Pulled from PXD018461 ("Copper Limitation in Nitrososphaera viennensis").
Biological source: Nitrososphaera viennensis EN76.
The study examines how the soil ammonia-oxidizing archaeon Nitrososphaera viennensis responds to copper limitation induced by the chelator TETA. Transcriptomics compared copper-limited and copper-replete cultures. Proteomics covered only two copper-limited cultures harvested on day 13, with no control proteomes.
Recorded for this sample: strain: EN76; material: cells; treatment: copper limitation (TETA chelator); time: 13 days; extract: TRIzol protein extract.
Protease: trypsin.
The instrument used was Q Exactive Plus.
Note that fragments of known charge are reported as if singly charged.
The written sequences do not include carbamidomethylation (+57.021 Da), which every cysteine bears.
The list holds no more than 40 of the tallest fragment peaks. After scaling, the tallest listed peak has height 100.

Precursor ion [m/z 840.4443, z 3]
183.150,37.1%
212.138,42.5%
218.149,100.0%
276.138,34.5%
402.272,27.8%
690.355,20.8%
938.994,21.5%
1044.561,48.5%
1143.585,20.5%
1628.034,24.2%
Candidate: GTM[+15.9949]KPIVYNIDKQQDQEIALAK [60%]
Neutral mass: 2518.311 Da
Labelled peaks: 218.149 is y2, 402.272 is y4, 1143.585 is y10